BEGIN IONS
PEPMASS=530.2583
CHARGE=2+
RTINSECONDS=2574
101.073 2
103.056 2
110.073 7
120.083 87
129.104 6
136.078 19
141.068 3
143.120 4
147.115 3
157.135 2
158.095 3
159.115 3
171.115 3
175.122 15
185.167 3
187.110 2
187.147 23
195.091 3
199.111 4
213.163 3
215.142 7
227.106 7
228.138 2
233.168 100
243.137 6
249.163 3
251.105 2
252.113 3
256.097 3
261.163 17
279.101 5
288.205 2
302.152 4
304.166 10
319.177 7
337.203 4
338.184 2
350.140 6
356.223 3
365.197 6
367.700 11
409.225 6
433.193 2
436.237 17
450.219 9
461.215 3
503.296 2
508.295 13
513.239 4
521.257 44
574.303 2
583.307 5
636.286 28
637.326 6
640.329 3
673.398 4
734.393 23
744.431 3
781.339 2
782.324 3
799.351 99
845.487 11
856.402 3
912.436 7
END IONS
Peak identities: 120.083 [imm. F] | 136.078 [imm. Y] | 158.095 [y1-NH3] | 175.122 [y1] | 233.168 [a2] | 251.105 [internal YD-CO] | 261.163 [b2] | 279.101 [internal YD] | 302.152 [y3-NH3] | 319.177 [y3] | 350.140 [internal YDA] | 433.193 [y4-NH3] | 450.219 [y4] | 521.257 [y5] | 636.286 [y6] | 781.339 [y7-H2O] | 782.324 [y7-NH3] | 799.351 [y7] | 912.436 [y8]
Ranked matches:
1. FIYDAMGSR	99%
Precursor mass error: +15.6 ppm
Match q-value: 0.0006
Measured neutral mass: 1058.502 Da
Residues the ladder does not order: G7-S8
Likely co-fragmented peptide: HGGIAFGTDPEVAYR/3 at m/z 530.60, with 195.091 [b2] | 252.113 [b3] | 338.184 [y2] | 365.197 [b4] | 409.225 [y3] | 436.237 [b5] | 508.295 [y4] | 583.307 [b6] | 640.329 [b7] | 734.393 [y6] | 856.402 [b9]

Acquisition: Sample conditions: material: bacterial cells; medium: meat simulation medium; time: exponential growth phase. Proteins were subjected to digestion with trypsin. Instrument used: Q Exactive HF-X. Fragmentation used: HCD.